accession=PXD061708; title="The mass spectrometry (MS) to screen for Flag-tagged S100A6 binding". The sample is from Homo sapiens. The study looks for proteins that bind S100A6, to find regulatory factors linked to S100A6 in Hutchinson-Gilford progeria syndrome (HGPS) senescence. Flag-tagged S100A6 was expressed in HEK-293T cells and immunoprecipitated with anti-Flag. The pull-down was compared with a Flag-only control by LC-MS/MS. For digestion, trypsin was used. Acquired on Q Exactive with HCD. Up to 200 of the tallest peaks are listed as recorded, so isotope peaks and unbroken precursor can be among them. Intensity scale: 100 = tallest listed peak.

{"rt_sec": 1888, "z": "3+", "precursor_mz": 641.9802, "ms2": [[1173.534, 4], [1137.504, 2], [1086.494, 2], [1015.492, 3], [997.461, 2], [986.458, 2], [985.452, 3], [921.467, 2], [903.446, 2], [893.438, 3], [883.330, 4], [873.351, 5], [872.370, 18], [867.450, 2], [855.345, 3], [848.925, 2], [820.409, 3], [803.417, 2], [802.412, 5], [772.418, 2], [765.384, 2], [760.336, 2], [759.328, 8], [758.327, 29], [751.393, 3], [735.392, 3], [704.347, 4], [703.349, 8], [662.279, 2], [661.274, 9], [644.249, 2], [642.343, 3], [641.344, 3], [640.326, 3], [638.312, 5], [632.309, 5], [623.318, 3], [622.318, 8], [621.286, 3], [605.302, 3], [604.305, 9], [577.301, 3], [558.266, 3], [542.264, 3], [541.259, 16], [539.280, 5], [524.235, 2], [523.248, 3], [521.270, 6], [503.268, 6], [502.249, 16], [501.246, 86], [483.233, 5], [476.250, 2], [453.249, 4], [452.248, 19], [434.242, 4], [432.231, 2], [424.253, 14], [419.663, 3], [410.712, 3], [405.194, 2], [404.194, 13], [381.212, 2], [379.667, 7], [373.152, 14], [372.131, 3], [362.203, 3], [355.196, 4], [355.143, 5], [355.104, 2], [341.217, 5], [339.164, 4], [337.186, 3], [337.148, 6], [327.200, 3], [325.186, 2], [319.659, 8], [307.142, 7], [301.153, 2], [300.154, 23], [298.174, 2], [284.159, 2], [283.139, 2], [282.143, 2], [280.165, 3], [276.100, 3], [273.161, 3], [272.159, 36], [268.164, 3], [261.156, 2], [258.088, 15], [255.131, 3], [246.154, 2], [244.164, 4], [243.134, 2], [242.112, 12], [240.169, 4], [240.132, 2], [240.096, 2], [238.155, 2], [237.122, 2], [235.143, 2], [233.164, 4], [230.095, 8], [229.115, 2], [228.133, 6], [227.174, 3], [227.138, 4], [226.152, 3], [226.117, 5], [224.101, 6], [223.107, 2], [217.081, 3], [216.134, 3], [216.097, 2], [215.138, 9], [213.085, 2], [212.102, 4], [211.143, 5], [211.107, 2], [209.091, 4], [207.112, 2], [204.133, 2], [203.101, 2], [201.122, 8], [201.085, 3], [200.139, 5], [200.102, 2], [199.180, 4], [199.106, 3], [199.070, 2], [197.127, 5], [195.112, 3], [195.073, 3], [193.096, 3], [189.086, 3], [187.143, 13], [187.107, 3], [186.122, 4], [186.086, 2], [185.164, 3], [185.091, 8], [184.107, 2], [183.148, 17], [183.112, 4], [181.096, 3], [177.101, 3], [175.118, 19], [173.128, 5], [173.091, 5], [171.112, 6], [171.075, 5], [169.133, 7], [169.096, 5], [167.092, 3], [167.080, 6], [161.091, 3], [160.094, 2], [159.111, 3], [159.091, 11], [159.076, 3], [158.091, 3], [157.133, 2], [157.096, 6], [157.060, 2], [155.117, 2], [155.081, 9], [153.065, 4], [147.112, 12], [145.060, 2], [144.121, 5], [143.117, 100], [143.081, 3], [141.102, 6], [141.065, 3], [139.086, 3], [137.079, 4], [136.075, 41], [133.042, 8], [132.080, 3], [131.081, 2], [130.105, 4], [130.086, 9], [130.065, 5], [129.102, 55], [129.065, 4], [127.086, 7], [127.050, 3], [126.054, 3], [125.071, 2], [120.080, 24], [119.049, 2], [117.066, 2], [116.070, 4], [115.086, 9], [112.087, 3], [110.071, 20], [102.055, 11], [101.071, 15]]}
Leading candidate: (cam)-LEPSGPISTINPC(cam)PPC(cam)K
ID confidence: 90%
Modified residues: carbamidomethylation on the N-terminus, carbamidomethylation on C13 and carbamidomethylation on C16; Order taken from the database: P3-G5
Fragment ions: 143.117 -> a1, 501.246 -> y4, 129.102 -> y1-H2O, 272.159 -> a2, 758.327 -> y6, 300.154 -> b2, 452.248 -> internal PSGPI, 872.370 -> y7, 541.259 -> b5, 502.249 -> y4 iso1, 404.194 -> y3, 242.112 -> internal PSG, 147.112 -> y1, 102.055 -> immonium E, 130.086 -> y1-NH3, 661.274 -> y5, 133.042 -> immonium C(cam), 759.328 -> y6 iso1, 379.667 -> y6++, 307.142 -> y2, 171.112 -> b1, 224.101 -> internal PSG-H2O, 638.312 -> b6, 539.280 -> internal PSGPIS, 355.143 -> internal PC(cam)P, 483.233 -> y4-H2O, 144.121 -> a1 iso1, 130.105 -> y1-H2O iso1, 453.249 -> internal PSGPI iso1, 339.164 -> internal PSGP, 355.196 -> internal SGPI, 1173.534 -> y10, 985.452 -> y8, 820.409 -> b8-H2O, 268.164 -> internal GPI, 523.248 -> b5-H2O, 273.161 -> a2 iso1, 372.131 -> internal NPC(cam), 751.393 -> b7, 542.264 -> y15+++, 280.165 -> internal PIS-H2O, 855.345 -> y7-NH3, 325.186 -> internal INP, 298.174 -> internal PIS, 1086.494 -> y9, 405.194 -> y3 iso1, 986.458 -> y8 iso1, 760.336 -> y6 iso2, 662.279 -> y5 iso1, 644.249 -> y5-NH3, 921.467 -> b9-H2O, 282.143 -> b2-H2O